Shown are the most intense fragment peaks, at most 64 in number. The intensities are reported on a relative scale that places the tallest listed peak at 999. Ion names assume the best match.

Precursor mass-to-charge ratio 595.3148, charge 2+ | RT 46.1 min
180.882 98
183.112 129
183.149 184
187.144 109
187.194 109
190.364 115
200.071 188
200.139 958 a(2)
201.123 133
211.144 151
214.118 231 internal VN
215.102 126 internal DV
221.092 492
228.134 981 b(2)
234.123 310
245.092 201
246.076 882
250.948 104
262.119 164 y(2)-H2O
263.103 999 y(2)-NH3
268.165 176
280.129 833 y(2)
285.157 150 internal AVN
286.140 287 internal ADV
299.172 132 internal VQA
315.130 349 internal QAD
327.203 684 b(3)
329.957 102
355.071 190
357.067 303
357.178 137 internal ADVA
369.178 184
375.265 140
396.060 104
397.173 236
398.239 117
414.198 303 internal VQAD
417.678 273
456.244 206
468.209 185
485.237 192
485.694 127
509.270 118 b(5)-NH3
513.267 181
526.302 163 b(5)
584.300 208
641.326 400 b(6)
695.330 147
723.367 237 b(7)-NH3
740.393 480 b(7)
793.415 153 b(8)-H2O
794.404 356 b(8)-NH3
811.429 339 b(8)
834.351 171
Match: NLVQADVAVNF - confident, 99%
Modifications: none
Molecular formula: C53H84N14O17
Calculated monoisotopic mass: 1188.6139 Da
Precursor mass error: +1.0 ppm
Cleavages seen: 7 of 10
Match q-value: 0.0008
Protein match: Porin domain-containing protein (CT0893, Q8KE01)
Residues: 378-388
Organism: Chlorobaculum tepidum
Order not shown by the fragments: N1-L2, Q4-A5, N10-F11

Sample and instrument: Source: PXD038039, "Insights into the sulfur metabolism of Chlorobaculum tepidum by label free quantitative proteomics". Sample organism: Chlorobaculum tepidum TLS. Sample details: material: extracellular sulfur globules; time: 40 hours post incubation. enzyme=trypsin. The peptide ions were fragmented by HCD.